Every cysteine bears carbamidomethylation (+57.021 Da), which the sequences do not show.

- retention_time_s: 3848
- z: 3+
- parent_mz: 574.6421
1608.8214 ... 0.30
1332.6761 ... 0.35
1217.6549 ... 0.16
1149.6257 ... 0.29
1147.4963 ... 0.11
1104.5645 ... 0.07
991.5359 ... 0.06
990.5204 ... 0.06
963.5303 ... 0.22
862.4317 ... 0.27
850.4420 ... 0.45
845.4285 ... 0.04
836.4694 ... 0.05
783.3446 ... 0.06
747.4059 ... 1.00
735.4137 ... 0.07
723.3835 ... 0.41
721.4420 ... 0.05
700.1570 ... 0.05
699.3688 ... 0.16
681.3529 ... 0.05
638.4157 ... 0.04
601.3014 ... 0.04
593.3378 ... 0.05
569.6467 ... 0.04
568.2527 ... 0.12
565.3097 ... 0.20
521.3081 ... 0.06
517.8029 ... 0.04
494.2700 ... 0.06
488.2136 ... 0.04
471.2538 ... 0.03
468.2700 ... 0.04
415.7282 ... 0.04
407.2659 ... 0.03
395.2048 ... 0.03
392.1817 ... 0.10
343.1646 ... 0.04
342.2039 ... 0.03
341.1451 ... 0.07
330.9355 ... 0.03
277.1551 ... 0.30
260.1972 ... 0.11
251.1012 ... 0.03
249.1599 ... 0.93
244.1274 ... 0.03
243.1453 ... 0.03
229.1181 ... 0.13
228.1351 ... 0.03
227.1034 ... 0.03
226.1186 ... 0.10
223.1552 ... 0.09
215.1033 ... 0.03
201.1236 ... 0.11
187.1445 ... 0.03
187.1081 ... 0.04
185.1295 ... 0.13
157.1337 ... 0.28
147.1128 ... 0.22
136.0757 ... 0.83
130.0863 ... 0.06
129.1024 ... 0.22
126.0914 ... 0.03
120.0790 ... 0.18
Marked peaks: 147.1128 is y1+ | 260.1972 is y2+ | 407.2659 is y3+ | 521.3081 is y4+ | 747.4059 is y6+ | 862.4317 is y7+ | 990.5204 is y8+ | 1104.5645 is y9+ | 1217.6549 is y10+ | 1332.6761 is y11+ | 723.3835 is y12++ | 1608.8214 is y13+ | 277.1551 is b2+ | 601.3014 is b10++ | 129.1024 is y1-H2O+ | 130.0863 is y1-NH3+ | 249.1599 is a2+ | 201.1236 is ID-CO internal | 227.1034 is PE internal | 228.1351 is LN internal | 229.1181 is ID internal | 243.1453 is NK internal | 244.1274 is KD internal | 341.1451 is PEN internal | 342.2039 is IDL internal | 392.1817 is YID internal | 471.2538 is DLNK internal | 488.2136 is PENF internal | 120.0790 is imm F | 136.0757 is imm Y
Best candidate: IYIDLNKDPENFLK (very high)
Chemical formula: C80H124N18O24 | Calculated monoisotopic mass: 1720.9036 Da | Precursor mass error: +0.5 ppm | Backbone bonds with an ion: 12 of 13 | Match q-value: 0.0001 | Protein: Clathrin heavy chain (PF3D7_1219100, Q8I5L6) | Position in protein: 1087-1100 | Neutral mass: 1720.904 Da | Residues the ladder does not order: P9-E10

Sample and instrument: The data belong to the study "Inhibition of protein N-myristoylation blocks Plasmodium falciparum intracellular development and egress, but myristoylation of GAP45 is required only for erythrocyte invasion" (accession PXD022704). The sample under study is from Plasmodium falciparum 3D7. Sample details: strain: 3D7; material: schizont-stage parasites (saponin-lysed infected erythrocytes); treatment: vehicle (DMSO); time: 11 hours labelling, 34 to 45 hours post-invasion; medium: RPMI 1640 with Albumax II; extract: YnMyr-labelled proteins, neutravidin enriched. Digested with trypsin. Acquired on Q Exactive.